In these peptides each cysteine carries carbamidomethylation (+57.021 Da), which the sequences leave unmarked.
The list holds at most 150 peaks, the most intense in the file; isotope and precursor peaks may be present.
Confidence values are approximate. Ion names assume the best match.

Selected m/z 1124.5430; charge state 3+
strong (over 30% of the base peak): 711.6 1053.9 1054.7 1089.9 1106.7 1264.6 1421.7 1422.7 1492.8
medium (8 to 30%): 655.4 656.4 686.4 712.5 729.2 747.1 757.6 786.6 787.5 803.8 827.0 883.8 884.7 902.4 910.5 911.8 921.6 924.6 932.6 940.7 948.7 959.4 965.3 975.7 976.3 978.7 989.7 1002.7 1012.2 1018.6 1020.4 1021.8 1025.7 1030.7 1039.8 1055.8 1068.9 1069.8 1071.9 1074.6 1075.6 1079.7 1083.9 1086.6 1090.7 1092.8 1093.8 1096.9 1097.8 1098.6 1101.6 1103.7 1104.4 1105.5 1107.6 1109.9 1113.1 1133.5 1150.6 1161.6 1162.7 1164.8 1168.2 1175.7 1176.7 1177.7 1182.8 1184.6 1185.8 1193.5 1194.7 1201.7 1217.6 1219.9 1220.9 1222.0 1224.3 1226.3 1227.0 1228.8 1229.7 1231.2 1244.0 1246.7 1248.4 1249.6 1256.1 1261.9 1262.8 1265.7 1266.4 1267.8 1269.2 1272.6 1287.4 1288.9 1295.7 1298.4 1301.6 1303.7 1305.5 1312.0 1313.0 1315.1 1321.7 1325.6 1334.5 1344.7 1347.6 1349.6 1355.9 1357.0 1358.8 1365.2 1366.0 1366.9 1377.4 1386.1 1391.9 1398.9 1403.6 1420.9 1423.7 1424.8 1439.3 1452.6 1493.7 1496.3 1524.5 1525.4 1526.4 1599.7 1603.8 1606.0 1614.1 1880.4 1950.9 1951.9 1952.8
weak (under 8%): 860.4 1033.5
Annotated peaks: 1421.7 -> y12 | 711.6 -> y12²⁺ | 1422.7 -> y12 M+1 | 1089.9 -> y19²⁺ | 1053.9 -> y18²⁺ | 1264.6 -> b13 | 1492.8 -> y13 | 1265.7 -> b13 M+1 | 1226.3 -> y22²⁺ | 1493.7 -> y13 M+1 | 1246.7 -> b13-H2O | 1182.8 -> y21²⁺ | 1161.6 -> y10 | 1162.7 -> y10 M+1 | 1193.5 -> b12 | 883.8 -> b17²⁺ | 1074.6 -> y9 | 1261.9 -> y23²⁺ | 1358.8 -> b26²⁺ | 655.4 -> y5 | 786.6 -> y6 | 1175.7 -> b12-H2O | 975.7 -> b19²⁺ | 989.7 -> b10-H2O | 1347.6 -> y25²⁺
Possible peptides:
  YTIIVSATASDAAPLQYLAPYSGCAMGEFFR selected as M+1 0.80
  YTIIVSATASDAAPLQ(deam)YLAPYSGCAMGEFFR 0.10

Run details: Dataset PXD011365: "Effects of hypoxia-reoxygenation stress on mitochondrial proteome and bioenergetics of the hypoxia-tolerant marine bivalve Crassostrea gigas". Sample species: Magallana gigas. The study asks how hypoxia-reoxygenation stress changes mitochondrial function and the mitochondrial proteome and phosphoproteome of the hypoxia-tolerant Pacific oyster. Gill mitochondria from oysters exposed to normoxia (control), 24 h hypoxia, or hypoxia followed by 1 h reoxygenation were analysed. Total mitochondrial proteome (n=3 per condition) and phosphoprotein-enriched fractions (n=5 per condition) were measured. Recorded for this sample: material: gill mitochondria; extract: phosphoprotein-enriched mitochondrial proteins. The proteins were cleaved with trypsin. Fragment tolerance: 0.5 m/z.